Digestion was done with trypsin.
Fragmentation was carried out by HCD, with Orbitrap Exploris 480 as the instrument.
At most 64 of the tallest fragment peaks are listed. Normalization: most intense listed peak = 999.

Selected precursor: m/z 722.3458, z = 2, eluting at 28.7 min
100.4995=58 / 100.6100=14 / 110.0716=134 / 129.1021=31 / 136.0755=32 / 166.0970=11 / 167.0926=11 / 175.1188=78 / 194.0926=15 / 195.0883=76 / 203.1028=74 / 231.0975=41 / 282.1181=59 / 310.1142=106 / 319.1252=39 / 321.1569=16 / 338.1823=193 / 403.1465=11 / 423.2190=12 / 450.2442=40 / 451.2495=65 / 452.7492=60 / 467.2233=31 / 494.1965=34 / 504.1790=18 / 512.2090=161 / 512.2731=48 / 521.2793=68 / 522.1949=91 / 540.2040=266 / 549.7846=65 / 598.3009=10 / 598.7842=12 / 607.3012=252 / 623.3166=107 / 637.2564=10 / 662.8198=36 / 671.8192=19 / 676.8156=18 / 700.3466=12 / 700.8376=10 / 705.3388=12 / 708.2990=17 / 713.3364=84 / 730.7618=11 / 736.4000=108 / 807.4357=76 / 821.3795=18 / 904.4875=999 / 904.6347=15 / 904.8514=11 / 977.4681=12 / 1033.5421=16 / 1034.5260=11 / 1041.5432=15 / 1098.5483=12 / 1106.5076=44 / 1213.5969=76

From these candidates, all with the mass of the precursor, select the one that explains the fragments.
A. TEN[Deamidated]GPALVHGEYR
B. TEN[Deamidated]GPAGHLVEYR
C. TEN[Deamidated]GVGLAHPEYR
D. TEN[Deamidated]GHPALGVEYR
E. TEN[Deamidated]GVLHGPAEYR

D, peptide TEN[Deamidated]GHPALGVEYR.

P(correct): 99%
Peak identities:
imm. H	110.0716
imm. Y	136.0755
int(GH-CO)	167.0926
y1	175.1188
int(GH)	195.0883
a2	203.1028
b2	231.0975
int(N[Deamidated]GH)	310.1142
y2-NH3	321.1569
y2	338.1823
b4	403.1465
y8++	452.7492
y3	467.2233
a5	512.2090
y9-H2O++	512.2731
y9++	521.2793
b5-H2O	522.1949
b5	540.2040
y10++	549.7846
y11-H2O++	598.3009
y11-NH3++	598.7842
y11++	607.3012
y5	623.3166
b6	637.2564
y12-H2O++	662.8198
y12++	671.8192
b7	708.2990
precursor-H2O++	713.3364
y6	736.4000
y7	807.4357
b8	821.3795
y8	904.4875
b10	977.4681
y9	1041.5432
b11	1106.5076
y11	1213.5969